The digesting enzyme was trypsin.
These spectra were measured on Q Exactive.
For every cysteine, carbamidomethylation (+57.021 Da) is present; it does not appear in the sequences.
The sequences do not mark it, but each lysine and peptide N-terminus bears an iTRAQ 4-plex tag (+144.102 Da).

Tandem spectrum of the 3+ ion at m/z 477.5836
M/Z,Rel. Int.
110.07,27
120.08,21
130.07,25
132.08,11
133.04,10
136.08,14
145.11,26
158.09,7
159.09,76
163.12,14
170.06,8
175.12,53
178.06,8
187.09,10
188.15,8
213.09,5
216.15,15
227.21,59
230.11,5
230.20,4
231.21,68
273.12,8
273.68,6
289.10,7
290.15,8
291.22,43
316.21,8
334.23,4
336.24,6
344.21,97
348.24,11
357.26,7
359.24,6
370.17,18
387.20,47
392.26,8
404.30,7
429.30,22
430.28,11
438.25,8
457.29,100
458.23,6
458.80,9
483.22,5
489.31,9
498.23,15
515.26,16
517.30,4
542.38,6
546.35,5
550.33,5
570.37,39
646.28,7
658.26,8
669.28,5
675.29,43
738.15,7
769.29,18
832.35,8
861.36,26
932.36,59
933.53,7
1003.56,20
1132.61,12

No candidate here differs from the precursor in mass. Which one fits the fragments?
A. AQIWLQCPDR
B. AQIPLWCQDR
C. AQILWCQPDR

AQILWCQPDR (C). For the b and y ions, the match counts are 7 for A, 5 for B and 10 for C.

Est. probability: 0.99
Matched peaks:
ion	m/z
b_3	457.29
b_2	344.21
immonium W	159.09
y_1	175.12
y_3	387.20
y_5	675.29
b_4	570.37
whole tag	145.11
y_6	861.36
a_3	429.30
y_3-NH3	370.17
y_4	515.26
y_4-NH3	498.23
b_1	216.15
immonium C(cam)	133.04
y_2-NH3	273.12
y_5-NH3	658.26
a_2	316.21
y_2	290.15
a_1	188.15
y_1-NH3	158.09
internal CQ	289.10
a_4	542.38
internal PD	213.09